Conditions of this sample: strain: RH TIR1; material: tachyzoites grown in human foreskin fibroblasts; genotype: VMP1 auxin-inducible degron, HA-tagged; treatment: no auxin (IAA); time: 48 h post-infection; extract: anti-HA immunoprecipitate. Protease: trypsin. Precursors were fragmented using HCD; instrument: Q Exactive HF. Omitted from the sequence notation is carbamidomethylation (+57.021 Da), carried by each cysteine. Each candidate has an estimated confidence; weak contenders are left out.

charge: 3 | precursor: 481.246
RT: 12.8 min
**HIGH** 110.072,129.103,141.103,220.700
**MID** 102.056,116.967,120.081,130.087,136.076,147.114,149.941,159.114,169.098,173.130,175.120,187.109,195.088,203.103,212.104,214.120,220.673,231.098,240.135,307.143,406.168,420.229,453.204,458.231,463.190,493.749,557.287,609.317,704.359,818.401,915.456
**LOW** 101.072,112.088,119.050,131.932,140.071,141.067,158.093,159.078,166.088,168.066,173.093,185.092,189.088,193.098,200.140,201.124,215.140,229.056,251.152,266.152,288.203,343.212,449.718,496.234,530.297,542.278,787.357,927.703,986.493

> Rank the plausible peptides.
TEKPAPNFHLCK
Reliability: 0.99

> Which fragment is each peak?
147.11 is y1, 307.14 is y2, 420.23 is y3, 557.29 is y4, 704.36 is y5, 818.40 is y6, 915.46 is y7, 458.23 is y7(2+), 986.49 is y8, 493.75 is y8(2+), 542.28 is y9(2+), 231.10 is b2, 129.10 is y1-18, 130.09 is y1-17, 449.72 is y7-17(2+), 203.10 is a2, 266.15 is internal PAP, 496.23 is internal PNFH, 609.32 is internal PNFHL, 102.06 is imm. E, 110.07 is imm. H, 120.08 is imm. F

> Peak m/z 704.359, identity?
The ion at m/z 704.359 is y5, corresponding to the last 5 residues (FHLCK), charge 1+.

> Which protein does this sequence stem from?
Rhoptry kinase family protein ROP29 (BN1205_089705, A0A0F7V045), residues 520 to 531; number of other genes with the same peptide: 1.